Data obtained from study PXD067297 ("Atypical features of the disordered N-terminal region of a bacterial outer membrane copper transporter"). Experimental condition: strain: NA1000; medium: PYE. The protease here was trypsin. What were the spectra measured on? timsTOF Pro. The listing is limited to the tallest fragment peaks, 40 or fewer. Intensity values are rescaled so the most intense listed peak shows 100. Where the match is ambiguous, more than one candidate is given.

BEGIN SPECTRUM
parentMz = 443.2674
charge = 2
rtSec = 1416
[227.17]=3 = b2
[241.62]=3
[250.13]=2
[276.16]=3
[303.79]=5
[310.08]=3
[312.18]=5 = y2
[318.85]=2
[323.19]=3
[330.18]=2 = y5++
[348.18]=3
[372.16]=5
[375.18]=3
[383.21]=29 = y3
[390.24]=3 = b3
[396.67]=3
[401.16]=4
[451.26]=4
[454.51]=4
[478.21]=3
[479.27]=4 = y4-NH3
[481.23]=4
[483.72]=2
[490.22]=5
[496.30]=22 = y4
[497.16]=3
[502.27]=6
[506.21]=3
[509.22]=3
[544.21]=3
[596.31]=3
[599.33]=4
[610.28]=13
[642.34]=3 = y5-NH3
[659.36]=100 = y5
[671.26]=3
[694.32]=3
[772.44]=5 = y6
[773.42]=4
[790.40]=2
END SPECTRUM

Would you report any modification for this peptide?
No, there is none to report.

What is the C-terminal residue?
R = arginine.

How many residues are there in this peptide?
The peptide has 7 residues.

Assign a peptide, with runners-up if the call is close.
LIYLAHR
Confidence in the match: almost certain, 99%

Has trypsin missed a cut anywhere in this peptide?
None.

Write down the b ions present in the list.
b2 and b3.

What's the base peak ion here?
m/z 659.36 is due to y5, that is, the last 5 residues (YLAHR), charge 1+.